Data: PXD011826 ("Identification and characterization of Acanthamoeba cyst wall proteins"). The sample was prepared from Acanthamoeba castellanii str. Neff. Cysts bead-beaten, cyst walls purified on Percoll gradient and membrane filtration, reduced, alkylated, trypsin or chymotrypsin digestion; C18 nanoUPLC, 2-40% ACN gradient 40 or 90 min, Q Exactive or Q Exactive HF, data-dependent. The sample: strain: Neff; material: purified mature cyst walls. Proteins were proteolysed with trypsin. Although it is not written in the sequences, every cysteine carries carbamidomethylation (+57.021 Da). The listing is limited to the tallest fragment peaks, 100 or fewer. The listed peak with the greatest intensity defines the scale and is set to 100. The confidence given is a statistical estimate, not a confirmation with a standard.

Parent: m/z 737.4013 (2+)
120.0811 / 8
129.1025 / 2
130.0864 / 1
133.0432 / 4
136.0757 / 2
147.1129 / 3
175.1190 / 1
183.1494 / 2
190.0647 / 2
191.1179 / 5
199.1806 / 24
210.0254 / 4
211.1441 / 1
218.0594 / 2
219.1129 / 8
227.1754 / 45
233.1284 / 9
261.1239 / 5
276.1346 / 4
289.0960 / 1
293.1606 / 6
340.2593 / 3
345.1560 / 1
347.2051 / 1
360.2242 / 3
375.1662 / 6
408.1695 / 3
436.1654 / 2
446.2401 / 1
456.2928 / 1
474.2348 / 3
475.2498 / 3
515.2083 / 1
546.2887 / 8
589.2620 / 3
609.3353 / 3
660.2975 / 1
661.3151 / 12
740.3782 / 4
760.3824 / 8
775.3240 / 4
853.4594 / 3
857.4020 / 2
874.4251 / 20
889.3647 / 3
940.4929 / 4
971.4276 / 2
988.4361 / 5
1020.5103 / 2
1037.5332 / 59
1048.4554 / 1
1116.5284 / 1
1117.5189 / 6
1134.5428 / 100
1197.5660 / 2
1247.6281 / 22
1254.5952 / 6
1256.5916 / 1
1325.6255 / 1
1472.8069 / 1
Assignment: ILLPYNVDADNVK
Reliability: 99%
Molecular formula: C67H108N16O21; Calculated monoisotopic mass: 1472.7875 Da; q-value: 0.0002; Protein match: Hsp20/alpha crystallin superfamily protein (ACA1_323370, L8H320); Protein positions: 145-157; Species: Acanthamoeba castellanii
Assignments: y1-H2O at 129.10 | y1-NH3 at 130.09 | immonium Y at 136.08 | y1 at 147.11 | internal LP-CO at 183.15 | a2 at 199.18 | internal LP at 211.14 | b2 at 227.18 | internal PY-CO at 233.13 | internal PY at 261.12 | b3 at 340.26 | y3 at 360.22 | internal PYN at 375.17 | internal PYNV at 474.23 | y4 at 475.25 | y5 at 546.29 | internal PYNVD at 589.26 | internal PYNVDA at 660.30 | y6 at 661.32 | y7 at 760.38 | y8-NH3 at 857.40 | y8 at 874.43 | y10-H2O at 1116.53 | y10-NH3 at 1117.52 | y10 at 1134.54 | y11 at 1247.63